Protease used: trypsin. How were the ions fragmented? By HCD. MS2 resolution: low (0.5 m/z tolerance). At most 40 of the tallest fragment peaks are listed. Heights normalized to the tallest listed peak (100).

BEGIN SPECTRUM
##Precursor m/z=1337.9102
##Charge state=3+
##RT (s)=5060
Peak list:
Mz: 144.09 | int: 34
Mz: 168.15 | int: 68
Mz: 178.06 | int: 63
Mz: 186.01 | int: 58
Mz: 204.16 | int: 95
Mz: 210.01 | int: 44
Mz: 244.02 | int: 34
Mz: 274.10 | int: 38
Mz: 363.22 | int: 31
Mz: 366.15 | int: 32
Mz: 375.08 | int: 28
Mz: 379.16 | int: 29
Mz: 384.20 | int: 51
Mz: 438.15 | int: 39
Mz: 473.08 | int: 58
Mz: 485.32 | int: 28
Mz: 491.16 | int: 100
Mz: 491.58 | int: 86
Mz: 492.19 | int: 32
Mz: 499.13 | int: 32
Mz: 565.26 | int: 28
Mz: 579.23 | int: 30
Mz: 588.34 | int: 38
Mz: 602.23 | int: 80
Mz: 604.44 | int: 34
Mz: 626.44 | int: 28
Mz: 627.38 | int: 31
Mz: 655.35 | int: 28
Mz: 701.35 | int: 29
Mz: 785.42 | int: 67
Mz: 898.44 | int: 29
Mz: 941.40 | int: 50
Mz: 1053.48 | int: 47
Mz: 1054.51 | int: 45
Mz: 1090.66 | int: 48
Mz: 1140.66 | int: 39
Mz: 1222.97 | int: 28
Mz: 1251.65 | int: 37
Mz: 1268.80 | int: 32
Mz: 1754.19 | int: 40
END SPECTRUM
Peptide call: [Carbamidomethyl]-ADPSAQTGIC[Carbamidomethyl]M[Oxidation]AVEGDNC[Carbamidomethyl]VFDGVIYQSGETFQPSC[Carbamidomethyl]K (low)
Measured neutral mass: 4010.709 Da
Fragment annotation: 491.16 = y4+; 1053.48 = y9+; 1140.66 = y10+; 1268.80 = y11+; 244.02 = b2+; 499.13 = b5+; 627.38 = b6+; 785.42 = b8+; 898.44 = b9+